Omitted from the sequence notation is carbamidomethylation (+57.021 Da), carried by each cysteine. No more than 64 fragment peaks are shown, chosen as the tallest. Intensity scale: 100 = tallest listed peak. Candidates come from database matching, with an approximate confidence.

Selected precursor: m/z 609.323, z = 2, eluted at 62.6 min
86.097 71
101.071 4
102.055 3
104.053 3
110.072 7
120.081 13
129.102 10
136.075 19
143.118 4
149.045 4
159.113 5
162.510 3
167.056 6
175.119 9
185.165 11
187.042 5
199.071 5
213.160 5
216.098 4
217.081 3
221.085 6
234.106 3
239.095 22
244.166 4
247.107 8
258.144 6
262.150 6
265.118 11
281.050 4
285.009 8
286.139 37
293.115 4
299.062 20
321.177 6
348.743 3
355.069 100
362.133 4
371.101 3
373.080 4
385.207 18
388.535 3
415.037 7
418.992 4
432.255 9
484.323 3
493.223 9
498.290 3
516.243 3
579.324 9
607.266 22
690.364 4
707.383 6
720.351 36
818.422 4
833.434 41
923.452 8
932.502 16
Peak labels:
86.10 Imm-L/I
129.10 y1-H2O
185.17 internal IV-CO
213.16 internal IV
258.14 a3
286.14 b3
321.18 y3
385.21 b4
493.22 y5
498.29 b5
607.27 y6
720.35 y7
833.43 y8
932.50 y9
Interpretation: GDIVIINGDSSK, probability 99%
Mods: none | Molecular formula: C51H88N14O20 | Calculated monoisotopic mass: 1216.6299 Da | Share of listed intensity explained: 44% | Source protein: Signal peptidase I (BATR1942_04970, A0ABM5LVM0) | Protein positions: 77-88 | Protein's organism: Bacillus atrophaeus | Order not fixed by the main ion series: G1-I3, G8-D9, S10-K12

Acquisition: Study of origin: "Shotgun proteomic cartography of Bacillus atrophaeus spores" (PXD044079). The sample was obtained from Bacillus atrophaeus ATCC 9372. Sample conditions: strain: ATCC 9372; material: spores; extract: SDS-PAGE single band, trypsin digest. Cleaved with trypsin. Data acquired on Q Exactive HF.